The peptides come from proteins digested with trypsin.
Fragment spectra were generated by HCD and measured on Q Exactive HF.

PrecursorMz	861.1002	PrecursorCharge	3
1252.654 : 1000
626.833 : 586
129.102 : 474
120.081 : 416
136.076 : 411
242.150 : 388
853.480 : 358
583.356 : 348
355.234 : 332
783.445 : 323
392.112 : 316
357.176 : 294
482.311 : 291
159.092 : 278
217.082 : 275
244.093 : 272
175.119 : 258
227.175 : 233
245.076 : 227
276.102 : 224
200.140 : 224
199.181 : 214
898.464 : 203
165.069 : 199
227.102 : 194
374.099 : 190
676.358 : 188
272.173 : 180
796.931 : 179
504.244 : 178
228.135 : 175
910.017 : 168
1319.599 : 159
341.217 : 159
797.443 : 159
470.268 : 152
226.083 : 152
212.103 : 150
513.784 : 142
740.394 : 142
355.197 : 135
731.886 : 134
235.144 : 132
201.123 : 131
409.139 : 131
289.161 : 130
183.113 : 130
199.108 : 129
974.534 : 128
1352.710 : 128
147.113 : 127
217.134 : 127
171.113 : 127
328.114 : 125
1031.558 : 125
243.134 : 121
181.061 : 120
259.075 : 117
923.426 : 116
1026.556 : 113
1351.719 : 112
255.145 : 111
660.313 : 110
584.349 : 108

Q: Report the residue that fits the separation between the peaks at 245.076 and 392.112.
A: Delta = 147.036; match: methionine (M) with oxidation (residue mass 147.035).

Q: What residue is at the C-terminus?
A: R, arginine.

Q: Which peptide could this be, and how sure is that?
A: DEM[Oxidation]QNEILIQVPEKDAETPLPR
ID confidence: almost certain
Also possible: none found

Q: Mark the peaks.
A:
* 175.119 = y1 +R
* 272.173 = y2 +P
* 482.311 = y4 +PL
* 583.356 = y5 +T
* 783.445 = y7 +AE
* 898.464 = y8 +D
* 1026.556 = y9 +K
* 513.784 = y9^2
* 1252.654 = y11 +PE
* 626.833 = y11^2
* 1351.719 = y12 +V
* 676.358 = y12^2
* 740.394 = y13^2 +Q
* 796.931 = y14^2 +I
* 853.480 = y15^2 +L
* 910.017 = y16^2 +I
* 974.534 = y17^2 +E
* 1031.558 = y18^2 +N
* 245.076 = b2 +DE
* 392.112 = b3 +M[Oxidation]
* 255.145 = y2-NH3
* 731.886 = y13-NH3^2
* 328.114 = b3-CH4SO
* 374.099 = b3-H2O
* 217.082 = a2
* 171.113 = internal TP-CO
* 199.108 = internal TP
* 199.181 = internal IL-CO
* 200.140 = internal QV-CO
* 226.083 = internal NE-H2O
* 227.102 = internal PE
* 227.175 = internal IL
* 228.135 = internal QV
* 242.150 = internal IQ
* 243.134 = internal EI
* 244.093 = internal NE
* 276.102 = internal M[Oxidation]Q
* 341.217 = internal IQV
* 355.197 = internal PEK
* 355.234 = internal LIQ
* 357.176 = internal NEI
* 1352.710 = y12 13C